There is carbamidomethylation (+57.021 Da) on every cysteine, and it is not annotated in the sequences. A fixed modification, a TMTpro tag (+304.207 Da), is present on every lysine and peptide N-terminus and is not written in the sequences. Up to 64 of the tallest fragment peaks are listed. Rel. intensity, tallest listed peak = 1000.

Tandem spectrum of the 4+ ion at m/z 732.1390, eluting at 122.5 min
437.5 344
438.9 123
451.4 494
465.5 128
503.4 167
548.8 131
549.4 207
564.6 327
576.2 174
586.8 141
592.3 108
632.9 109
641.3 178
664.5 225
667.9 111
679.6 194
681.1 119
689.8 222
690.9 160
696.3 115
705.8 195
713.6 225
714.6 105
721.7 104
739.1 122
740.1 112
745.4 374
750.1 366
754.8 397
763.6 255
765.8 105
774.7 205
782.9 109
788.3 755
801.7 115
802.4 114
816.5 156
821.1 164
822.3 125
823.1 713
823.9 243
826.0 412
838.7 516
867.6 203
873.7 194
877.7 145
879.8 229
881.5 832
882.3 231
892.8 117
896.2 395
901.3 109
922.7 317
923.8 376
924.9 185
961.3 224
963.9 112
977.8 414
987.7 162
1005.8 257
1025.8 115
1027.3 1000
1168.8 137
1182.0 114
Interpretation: MLDVLEYIHENEYVHGDIK (prob. 99%)
PTMs: only the fixed ones; Backbone bonds with an ion: 14 of 18; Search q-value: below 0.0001; Stretches of unproven order: M1-D3, N11-E12, H15-G16
Annotated peaks:
m/z 437.5: y5++
m/z 451.4: y1
m/z 549.4: b2 or y11+++
m/z 564.6: y2
m/z 664.5: b3
m/z 679.6: y3
m/z 750.1: b16+++
m/z 754.8: y10++
m/z 763.6: b4
m/z 774.7: b10++
m/z 788.3: b17+++
m/z 823.1: y11++
m/z 826.0: b18+++
m/z 873.7: y5
m/z 879.8: y12++
m/z 896.2: b12++
m/z 961.3: y13++
m/z 977.8: b13++
m/z 987.7: b6-H2O
m/z 1005.8: b6
m/z 1025.8: y14++
m/z 1027.3: b14++
m/z 1168.8: b7
m/z 1182.0: b17++

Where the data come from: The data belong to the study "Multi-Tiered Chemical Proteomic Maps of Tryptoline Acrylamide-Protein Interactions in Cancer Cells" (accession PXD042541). The analysed material came from Homo sapiens. Human cancer cells treated with alkynylated stereoprobes; labelled proteins enriched and analysed by multiplexed chemoproteomic LC-MS/MS on Orbitrap Fusion/Eclipse. Sample conditions: strain: Ramos; material: cells. Cleaved with trypsin. Fragmentation mode: CID. Fragments were measured at unit resolution, so match them within 0.5 m/z.